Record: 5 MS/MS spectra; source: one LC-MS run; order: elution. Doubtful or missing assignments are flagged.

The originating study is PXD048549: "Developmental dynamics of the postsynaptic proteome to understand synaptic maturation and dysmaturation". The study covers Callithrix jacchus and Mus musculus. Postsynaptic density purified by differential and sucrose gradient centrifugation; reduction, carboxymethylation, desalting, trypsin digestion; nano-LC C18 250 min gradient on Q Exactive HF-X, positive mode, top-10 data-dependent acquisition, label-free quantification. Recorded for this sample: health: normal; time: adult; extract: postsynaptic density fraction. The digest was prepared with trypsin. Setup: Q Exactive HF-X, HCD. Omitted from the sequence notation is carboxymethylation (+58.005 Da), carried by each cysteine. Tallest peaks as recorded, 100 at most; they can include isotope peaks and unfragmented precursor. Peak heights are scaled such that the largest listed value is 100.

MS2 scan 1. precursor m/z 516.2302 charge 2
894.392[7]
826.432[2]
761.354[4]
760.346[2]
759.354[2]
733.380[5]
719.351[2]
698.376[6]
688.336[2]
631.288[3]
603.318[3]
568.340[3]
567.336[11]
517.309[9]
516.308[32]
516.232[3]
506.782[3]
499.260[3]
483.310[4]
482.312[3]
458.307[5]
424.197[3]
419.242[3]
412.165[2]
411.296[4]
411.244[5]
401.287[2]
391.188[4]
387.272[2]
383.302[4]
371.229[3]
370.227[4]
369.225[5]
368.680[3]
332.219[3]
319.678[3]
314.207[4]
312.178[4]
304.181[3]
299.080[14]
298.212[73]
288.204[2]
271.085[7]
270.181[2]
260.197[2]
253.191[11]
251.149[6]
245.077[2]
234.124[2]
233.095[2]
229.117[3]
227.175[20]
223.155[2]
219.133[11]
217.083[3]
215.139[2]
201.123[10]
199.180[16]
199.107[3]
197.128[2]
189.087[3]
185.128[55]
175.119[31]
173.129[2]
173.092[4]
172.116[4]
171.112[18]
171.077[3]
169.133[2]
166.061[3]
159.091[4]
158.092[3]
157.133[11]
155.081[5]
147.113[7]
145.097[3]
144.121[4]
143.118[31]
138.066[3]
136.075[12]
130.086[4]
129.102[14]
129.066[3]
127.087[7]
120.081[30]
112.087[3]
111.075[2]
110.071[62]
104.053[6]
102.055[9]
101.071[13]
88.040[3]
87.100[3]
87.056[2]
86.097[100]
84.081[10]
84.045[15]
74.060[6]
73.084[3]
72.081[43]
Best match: HCMQLWR
Confidence: 75%
Competing matches: something unlisted [25%]
Fragment assignments: 86.10 immonium L/I, 110.07 immonium H, 175.12 y1, 84.05 immonium Q-NH3, 299.08 b2, 101.07 immonium Q, 894.39 y6, 271.09 a2, 104.05 immonium M, 733.38 y5, 159.09 immonium W, 87.10 immonium L/I+i, 112.09 immonium R-NH3, 158.09 y1-NH3, 516.23 p²⁺, 111.08 immonium H+i

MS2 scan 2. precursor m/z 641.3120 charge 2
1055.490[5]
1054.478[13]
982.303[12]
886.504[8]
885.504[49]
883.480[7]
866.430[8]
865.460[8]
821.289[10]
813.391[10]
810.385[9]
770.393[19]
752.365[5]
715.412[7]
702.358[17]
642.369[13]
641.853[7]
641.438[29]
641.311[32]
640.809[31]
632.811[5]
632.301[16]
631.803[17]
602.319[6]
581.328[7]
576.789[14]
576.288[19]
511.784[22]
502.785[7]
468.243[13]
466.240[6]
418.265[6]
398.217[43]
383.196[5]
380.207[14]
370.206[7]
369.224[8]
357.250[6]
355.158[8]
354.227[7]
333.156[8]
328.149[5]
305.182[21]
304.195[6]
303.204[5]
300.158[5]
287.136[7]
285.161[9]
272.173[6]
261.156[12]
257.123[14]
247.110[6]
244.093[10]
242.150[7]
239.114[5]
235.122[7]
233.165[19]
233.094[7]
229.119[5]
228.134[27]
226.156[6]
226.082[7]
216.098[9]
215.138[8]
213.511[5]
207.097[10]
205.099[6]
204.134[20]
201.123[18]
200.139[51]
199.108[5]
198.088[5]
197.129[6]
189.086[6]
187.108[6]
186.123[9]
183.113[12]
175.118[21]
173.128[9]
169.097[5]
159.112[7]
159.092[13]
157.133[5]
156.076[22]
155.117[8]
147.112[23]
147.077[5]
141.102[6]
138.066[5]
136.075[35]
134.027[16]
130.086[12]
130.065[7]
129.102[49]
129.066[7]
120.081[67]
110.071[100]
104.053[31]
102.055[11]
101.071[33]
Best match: NLGMTDAFEVGK
Confidence: 99%
Modifications: none
Order not shown by the fragments: N1-L2, D6-E9
Fragment assignments: 120.08 immonium F, 200.14 a2, 129.10 y1-H2O, 641.31 p²⁺, 104.05 immonium M, 228.13 b2, 147.11 y1, 204.13 y2, 1054.48 y10, 130.09 y1-NH3, 102.06 immonium E, 186.12 y2-H2O, 285.16 b3, 866.43 y8, 187.11 y2-NH3, 303.20 y3, 383.20 y7²⁺, 1055.49 y10+i

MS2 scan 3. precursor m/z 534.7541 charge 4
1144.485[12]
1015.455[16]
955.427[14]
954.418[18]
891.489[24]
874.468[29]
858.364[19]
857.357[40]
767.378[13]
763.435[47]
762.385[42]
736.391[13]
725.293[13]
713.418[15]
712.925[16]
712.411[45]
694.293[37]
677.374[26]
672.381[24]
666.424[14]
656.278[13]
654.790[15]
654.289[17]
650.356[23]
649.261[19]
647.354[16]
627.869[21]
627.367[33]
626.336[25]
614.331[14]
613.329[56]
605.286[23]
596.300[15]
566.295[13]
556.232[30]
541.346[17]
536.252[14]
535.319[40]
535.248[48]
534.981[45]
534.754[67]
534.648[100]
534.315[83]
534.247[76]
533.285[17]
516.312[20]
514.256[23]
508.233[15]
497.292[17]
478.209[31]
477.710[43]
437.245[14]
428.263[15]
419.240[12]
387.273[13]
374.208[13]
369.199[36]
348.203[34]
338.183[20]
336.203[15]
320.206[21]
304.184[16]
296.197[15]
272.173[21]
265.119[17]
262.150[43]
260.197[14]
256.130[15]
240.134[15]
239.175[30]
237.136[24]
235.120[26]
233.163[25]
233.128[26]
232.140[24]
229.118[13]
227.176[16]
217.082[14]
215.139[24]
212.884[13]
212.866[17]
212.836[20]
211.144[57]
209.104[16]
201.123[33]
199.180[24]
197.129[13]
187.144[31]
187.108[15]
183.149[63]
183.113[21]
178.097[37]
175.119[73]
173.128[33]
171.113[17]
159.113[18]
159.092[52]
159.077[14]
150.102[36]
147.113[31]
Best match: VTLLDASEYECEVEKHGR
Confidence: 99%
Modifications: only the fixed ones
Order not shown by the fragments: V1-T2, L3-E8, Y9-E10, C11-V13
Fragment assignments: 175.12 y1, 534.75 p⁴⁺, 369.20 y3, 201.12 b2, 173.13 a2, 626.34 y5, 232.14 y2, 183.11 b2-H2O, 497.29 y4, 654.29 y10²⁺, 1015.46 y8, 654.79 y10²⁺+i, 296.20 b3-H2O, 508.23 y8²⁺
Another precursor seems to contribute: KQQEVVQIDQFLK/3 at m/z 534.96, with 147.11 y1, 260.20 y2, 535.32 y4, 613.33 b5, 763.44 y6, 891.49 y7

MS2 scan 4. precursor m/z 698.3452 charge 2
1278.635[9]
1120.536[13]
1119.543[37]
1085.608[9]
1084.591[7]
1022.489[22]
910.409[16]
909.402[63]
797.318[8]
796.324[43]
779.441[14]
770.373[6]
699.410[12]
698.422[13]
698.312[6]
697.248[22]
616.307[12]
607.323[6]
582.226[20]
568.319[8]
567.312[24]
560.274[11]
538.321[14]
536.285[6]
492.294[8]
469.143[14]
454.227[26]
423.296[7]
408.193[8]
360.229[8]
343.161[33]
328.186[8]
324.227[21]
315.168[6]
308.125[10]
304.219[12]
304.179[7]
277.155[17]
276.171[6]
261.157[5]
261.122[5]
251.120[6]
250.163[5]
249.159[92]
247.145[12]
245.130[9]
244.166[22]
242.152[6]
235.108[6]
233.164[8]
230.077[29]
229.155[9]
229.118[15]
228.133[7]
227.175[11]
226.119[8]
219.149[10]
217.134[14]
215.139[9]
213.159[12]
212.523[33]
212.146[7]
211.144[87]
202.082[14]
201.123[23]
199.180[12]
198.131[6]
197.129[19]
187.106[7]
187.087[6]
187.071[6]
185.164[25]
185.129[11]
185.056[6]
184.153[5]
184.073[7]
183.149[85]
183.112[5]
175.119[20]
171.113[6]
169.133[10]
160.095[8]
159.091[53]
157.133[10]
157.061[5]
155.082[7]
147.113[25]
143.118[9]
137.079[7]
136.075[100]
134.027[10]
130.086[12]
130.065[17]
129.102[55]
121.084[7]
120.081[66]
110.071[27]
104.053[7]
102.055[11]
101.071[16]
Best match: YIPLIVDICCK
Confidence: 90%
Modifications: only the fixed ones
Order not shown by the fragments: Y1-I2, V6-D7
Fragment assignments: 136.08 immonium Y, 249.16 a2, 909.40 y7, 129.10 y1-H2O, 796.32 y6, 1119.54 y9, 147.11 y1, 1022.49 y8, 324.23 internal IPL, 582.23 y4, 277.16 b2, 910.41 y7+i, 469.14 y3, 538.32 internal PLIVD, 130.09 y1-NH3, 560.27 y9²⁺, 308.13 y2, 328.19 internal IVD, 137.08 immonium Y+i, 423.30 internal PLIV, 250.16 a2+i

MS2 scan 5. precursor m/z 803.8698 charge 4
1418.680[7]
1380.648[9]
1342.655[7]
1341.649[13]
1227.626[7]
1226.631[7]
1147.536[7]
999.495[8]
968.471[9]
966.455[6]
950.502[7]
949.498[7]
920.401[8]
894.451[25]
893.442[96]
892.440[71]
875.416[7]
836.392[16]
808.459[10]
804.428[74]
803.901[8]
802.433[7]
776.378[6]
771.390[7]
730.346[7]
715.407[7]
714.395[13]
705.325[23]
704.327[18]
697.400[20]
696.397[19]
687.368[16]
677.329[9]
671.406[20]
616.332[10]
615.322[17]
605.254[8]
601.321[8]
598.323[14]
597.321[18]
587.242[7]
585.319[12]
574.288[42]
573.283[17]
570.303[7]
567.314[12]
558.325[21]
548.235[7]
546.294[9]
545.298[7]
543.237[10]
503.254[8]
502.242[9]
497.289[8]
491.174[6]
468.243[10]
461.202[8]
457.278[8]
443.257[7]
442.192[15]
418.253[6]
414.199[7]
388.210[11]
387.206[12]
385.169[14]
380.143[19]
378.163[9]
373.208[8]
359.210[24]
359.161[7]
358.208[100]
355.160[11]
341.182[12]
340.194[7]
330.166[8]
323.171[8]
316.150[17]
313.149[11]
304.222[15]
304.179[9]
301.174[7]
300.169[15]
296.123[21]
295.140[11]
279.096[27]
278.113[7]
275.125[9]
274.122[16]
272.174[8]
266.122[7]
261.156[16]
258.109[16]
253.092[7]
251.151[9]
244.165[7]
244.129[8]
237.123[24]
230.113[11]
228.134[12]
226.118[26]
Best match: SPQETYDVYCYVDHLDGDVFHITVPNK
Confidence: 99%
Modifications: only the fixed ones
Order not shown by the fragments: S1-Q3, D7-V8, Y9-G17, D18-F20, N26-K27
Fragment assignments: 358.21 y3, 359.21 y3+i, 296.12 b3-NH3, 558.33 y5, 671.41 y6, 380.14 internal TYD, 836.39 y21³⁺, 261.16 y2, 442.19 b4, 341.18 y3-NH3, 585.32 y10²⁺, 313.15 b3, 295.14 b3-H2O, 355.16 internal PQE, 543.24 b5, 808.46 y7, 378.16 internal YDV, 457.28 y4, 497.29 internal VFHI, 920.40 b8, 244.13 y2-NH3, 414.20 a4